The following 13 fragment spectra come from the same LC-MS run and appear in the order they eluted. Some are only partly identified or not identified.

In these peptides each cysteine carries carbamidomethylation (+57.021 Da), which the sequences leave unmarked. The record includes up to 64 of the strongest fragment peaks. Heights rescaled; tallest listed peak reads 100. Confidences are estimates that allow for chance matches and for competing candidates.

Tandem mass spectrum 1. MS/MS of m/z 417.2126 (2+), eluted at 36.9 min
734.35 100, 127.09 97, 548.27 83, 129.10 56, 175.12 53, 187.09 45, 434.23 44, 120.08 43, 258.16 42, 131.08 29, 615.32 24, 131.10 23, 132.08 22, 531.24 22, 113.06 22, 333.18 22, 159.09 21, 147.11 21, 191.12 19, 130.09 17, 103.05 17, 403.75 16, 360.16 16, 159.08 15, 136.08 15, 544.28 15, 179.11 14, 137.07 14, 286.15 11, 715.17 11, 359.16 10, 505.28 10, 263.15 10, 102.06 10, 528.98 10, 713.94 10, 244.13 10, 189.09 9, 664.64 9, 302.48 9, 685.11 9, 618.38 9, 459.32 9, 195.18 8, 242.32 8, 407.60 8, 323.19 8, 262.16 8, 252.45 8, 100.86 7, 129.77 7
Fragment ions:
147.11,y1 +K
333.18,y3 +GE
434.23,y4 +T
548.27,y5 +N
734.35,y6 +W
286.15,b2 +VW
129.10,y1-H2O
130.09,y1-NH3
531.24,y5-NH3
359.16,y6-NH3 2+
258.16,a2
102.06,imm(E)
159.09,imm(W)
Top hit: VWNTGEK, 90%
Matched intensity: 40%; From protein: GDSL esterase/lipase (LOC112274425, A9T7R2)

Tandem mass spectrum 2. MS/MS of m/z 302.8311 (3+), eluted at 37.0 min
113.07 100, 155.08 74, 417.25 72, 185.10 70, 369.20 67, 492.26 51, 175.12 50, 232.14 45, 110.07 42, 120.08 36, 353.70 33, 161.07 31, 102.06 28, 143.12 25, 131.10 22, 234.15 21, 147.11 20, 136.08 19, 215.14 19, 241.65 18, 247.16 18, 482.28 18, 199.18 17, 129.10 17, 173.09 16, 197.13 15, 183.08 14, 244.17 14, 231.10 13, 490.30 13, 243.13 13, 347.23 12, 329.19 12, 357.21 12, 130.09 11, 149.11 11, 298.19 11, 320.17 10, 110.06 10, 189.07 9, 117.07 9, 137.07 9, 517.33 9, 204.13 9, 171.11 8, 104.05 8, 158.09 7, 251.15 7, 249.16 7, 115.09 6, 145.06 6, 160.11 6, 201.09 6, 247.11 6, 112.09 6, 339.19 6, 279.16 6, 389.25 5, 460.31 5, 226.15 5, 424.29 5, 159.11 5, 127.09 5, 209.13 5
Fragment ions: none
Top hit: no reliable match

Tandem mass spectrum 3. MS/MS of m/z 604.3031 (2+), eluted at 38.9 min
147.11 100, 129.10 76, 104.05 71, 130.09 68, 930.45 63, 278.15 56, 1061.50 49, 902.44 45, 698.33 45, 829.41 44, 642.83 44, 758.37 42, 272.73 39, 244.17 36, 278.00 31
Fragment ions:
147.11,y1 +K
278.15,y2 +M
758.37,b6
829.41,b7 +A
930.45,b8 +T
1061.50,b9 +M
129.10,y1-H2O
130.09,y1-NH3
104.05,imm(M)
Top hit: RITEEEATMK, 90%
Matched intensity: 70%; From protein: Remorin C-terminal domain-containing protein (PHYPA_010557, A0A2K1KC75)

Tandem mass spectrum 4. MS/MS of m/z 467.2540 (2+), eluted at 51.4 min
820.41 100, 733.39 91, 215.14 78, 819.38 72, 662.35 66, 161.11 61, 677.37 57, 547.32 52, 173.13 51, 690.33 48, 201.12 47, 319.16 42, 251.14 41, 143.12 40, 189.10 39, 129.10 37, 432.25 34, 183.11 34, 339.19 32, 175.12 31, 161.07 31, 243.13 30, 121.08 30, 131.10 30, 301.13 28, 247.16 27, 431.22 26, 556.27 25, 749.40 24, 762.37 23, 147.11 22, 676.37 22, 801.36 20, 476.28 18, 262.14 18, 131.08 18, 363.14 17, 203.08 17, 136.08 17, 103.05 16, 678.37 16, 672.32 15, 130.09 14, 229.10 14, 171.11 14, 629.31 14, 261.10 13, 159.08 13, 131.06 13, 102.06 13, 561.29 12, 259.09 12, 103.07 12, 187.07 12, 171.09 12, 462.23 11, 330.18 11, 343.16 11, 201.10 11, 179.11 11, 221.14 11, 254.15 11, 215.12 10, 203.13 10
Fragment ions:
175.12,y1 +R
476.28,y4 +TTV
547.32,y5 +A
662.35,y6 +D
733.39,y7 +A
820.41,y8 +S
201.12,b2 +LS
183.11,b2-H2O
254.15,b3-H2O
173.13,a2
Top hit: LSADATTVR, 95%
Matched intensity: 28%; From protein: Uncharacterized protein (LOC112283755, A9TKP2)

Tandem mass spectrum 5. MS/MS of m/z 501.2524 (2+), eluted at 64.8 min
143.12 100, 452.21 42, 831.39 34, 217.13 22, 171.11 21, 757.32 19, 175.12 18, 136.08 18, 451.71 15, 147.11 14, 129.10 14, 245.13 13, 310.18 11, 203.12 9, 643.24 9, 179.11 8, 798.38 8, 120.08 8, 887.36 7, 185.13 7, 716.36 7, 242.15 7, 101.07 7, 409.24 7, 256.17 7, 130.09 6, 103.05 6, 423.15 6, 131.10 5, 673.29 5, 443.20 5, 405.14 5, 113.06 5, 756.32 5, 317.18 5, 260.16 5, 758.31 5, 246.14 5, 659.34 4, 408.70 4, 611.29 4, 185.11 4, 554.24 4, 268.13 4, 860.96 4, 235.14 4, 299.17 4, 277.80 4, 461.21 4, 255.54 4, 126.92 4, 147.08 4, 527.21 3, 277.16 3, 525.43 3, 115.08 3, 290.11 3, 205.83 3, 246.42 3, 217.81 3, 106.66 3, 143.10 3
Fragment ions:
147.11,y1 +K
310.18,y2 +Y
409.24,y3 +V
659.34,y5 +SY
716.36,y6 +G
831.39,y7 +D
171.11,b2 +AV
129.10,y1-H2O
130.09,y1-NH3
268.13,b3-H2O
143.12,a2
423.15,internal DGSY
136.08,imm(Y)
Top hit: AVDGSYVYK, 95%
Matched intensity: 42%

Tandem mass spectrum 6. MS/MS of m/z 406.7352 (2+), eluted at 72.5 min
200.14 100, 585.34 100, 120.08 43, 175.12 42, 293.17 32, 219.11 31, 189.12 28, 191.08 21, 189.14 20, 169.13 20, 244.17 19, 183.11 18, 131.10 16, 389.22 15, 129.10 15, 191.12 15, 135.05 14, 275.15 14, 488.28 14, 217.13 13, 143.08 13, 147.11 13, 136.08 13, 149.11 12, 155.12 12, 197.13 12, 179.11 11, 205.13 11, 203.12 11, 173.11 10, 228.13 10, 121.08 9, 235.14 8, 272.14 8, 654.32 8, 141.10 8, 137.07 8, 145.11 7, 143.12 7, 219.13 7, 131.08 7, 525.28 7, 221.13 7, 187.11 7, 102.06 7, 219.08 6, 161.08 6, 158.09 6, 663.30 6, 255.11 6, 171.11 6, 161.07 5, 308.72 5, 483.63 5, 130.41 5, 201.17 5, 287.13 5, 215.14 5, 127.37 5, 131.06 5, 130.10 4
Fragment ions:
175.12,y1 +R
389.22,y3 +VD
488.28,y4 +V
585.34,y5 +P
293.17,y5 2+
228.13,b2 +NI
158.09,y1-NH3
272.14,y2-H2O
200.14,a2
Top hit: NIPVVDR, 35%

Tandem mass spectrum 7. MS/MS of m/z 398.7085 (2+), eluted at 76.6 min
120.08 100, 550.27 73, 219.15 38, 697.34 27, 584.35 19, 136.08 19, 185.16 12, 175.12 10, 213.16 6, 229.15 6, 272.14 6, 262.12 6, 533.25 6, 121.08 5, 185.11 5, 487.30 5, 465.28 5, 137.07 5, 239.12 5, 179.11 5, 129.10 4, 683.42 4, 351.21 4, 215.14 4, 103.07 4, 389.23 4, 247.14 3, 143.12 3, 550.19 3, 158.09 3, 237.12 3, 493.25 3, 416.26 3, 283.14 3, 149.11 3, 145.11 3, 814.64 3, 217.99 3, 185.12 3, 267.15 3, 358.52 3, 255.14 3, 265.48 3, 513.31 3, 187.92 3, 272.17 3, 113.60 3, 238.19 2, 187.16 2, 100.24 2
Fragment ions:
175.12,y1 +R
493.25,y4 +GFN
550.27,y5 +G
697.34,y6 +F
247.14,b2 +VF
158.09,y1-NH3
272.14,y2-NH3
533.25,y5-NH3
219.15,a2
262.12,internal FN
120.08,imm(F)
Top hit: VFGGFNR, 70%

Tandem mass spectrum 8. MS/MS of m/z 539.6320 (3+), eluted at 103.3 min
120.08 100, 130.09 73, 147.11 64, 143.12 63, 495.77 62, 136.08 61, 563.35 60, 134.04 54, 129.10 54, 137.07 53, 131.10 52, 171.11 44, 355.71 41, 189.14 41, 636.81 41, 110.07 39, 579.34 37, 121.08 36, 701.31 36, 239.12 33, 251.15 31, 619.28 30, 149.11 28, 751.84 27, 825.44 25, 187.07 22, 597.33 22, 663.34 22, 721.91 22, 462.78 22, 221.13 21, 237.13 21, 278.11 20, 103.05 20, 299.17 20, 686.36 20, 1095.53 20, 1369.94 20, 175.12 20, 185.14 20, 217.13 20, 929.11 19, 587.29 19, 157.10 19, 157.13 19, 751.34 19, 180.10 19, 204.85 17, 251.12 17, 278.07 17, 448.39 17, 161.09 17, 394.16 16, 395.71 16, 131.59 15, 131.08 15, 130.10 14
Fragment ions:
147.11,y1 +K
597.33,y5
299.17,y5 2+
355.71,y6 2+ +I
825.44,y7 +D
171.11,b2 +VA
579.34,b6
636.81,b12 2+
686.36,b13 2+ +V
129.10,y1-H2O
130.09,y1-NH3
143.12,a2
110.07,imm(H)
Top hit: VATHGLNVDIHDVVK, 95%
Matched intensity: 30%; From protein: Phosphate transporter (LOC112275027, A0A2K1IPB6)

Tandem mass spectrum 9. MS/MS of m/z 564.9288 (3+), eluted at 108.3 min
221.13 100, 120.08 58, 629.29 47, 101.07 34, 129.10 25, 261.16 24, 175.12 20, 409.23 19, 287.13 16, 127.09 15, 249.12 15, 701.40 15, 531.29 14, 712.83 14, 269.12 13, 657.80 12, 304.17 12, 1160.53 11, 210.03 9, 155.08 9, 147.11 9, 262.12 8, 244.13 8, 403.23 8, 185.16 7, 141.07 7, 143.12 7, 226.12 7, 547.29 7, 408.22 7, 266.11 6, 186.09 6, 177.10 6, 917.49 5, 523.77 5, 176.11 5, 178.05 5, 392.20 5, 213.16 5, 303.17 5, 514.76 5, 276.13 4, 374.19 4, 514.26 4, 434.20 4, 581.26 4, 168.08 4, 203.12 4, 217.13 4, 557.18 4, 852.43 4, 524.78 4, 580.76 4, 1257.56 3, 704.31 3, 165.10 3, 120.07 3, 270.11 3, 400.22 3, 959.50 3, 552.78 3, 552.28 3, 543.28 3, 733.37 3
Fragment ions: none
Top hit: not identified

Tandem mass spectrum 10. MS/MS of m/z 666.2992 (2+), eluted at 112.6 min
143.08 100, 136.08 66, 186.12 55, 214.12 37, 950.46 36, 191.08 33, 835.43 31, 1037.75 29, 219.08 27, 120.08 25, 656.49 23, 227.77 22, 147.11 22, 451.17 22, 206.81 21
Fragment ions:
147.11,y1 +K
835.43,y8
950.46,y9 +D
219.08,b2 +SM
191.08,a2
120.08,imm(F)
136.08,imm(Y)
Top hit: SMYDQFGEAGVK, 85%
Matched intensity: 44%; From protein: Uncharacterized protein (LOC112275213, A0A2K1IP88)

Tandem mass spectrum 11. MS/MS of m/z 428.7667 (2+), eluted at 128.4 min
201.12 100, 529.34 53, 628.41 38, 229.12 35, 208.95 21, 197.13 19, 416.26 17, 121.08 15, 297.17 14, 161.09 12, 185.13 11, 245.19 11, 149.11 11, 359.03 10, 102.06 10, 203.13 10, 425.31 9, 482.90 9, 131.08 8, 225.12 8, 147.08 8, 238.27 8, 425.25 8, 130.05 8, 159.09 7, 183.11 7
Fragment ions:
416.26,y3 +QIR
529.34,y4 +L
628.41,y5 +V
229.12,b2 +DL
201.12,a2
Top hit: DLVLQIR, 50%

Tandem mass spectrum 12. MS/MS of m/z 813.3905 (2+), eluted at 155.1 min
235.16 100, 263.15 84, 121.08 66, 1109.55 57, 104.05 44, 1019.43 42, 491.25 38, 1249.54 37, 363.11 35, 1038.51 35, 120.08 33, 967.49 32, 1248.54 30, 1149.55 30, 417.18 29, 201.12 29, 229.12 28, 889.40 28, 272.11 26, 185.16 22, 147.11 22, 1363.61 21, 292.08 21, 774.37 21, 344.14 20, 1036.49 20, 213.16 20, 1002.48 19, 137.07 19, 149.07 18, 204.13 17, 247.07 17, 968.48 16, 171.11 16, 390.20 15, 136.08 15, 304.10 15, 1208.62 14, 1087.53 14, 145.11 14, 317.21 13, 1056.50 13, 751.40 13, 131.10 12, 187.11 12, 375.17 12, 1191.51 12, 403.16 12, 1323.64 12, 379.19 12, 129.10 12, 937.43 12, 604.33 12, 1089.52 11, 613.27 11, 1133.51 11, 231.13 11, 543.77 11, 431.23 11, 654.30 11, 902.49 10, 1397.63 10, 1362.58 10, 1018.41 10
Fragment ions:
147.11,y1 +K
1036.49,y9
1397.63,y12 +DFV
229.12,b2 +VE
344.14,b3 +D
129.10,y1-H2O
604.33,y5-NH3
1248.54,b11-NH3
1362.58,b12-H2O
201.12,a2
120.08,imm(F)
1249.54,b11-NH3 isotope
Top hit: VEDFVNEGDFLDVK, 35%

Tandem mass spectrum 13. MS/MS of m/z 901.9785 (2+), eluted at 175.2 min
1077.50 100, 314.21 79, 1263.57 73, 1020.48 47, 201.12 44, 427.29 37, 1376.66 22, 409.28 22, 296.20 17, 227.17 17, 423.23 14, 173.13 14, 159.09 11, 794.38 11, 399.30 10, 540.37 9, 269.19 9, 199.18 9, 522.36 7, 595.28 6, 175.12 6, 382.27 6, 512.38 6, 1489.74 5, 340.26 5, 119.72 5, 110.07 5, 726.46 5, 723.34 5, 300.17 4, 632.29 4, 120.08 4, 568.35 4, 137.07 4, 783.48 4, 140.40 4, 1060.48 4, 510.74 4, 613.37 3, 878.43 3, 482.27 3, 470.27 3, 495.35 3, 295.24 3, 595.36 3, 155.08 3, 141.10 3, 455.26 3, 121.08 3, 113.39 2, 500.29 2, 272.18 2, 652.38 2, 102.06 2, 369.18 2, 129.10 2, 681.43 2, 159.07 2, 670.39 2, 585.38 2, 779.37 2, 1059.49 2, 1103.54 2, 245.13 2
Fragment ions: none
Top hit: unassigned

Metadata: Material from Physcomitrium patens was analysed. Conditions of this sample: material: protonema; treatment: high light; time: 1 h; mixed genotypes: wild type background (plastid roGFP2 sensor line) and gr1 knockout. Enzyme used for proteolysis: trypsin. Spectra from Q Exactive, fragmentation method HCD.